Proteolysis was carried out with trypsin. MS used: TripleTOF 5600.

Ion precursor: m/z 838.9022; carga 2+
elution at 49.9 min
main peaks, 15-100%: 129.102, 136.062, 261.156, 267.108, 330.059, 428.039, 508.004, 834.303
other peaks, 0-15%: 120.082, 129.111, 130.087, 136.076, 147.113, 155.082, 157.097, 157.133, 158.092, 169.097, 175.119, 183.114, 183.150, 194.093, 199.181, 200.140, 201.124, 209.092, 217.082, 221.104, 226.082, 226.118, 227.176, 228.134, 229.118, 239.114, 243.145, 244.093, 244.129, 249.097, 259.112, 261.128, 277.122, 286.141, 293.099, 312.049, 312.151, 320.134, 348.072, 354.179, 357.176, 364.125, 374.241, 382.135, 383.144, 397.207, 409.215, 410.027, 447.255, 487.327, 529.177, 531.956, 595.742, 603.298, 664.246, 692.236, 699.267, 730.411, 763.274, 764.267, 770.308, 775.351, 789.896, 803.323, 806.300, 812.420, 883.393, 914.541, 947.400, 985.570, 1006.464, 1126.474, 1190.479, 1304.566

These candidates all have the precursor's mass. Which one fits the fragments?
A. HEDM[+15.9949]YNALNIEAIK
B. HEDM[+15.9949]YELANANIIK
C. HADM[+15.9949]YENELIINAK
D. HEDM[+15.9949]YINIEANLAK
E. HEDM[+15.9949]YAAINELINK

HEDM[+15.9949]YAAINELINK (E). Matching the b and y ions to the spectrum gives 6 for A, 9 for B, 3 for C, 6 for D and 16 for E.

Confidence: secure
Explained peaks:
129.102	y1-H2O
130.087	y1-NH3
136.076	Y immonium
147.113	y1
239.114	a2
243.145	y2-H2O
244.129	y2-NH3
249.097	b2-H2O
261.156	y2
267.108	b2
357.176	int INE
364.125	b3-H2O
374.241	y3
382.135	b3
487.327	y4
529.177	b4
595.742	b10²⁺
692.236	b5
730.411	y6
763.274	b6
770.308	b7-CH4SO
834.303	b7
883.393	b8-CH4SO
914.541	y8
947.400	b8
985.570	y9
1190.479	b10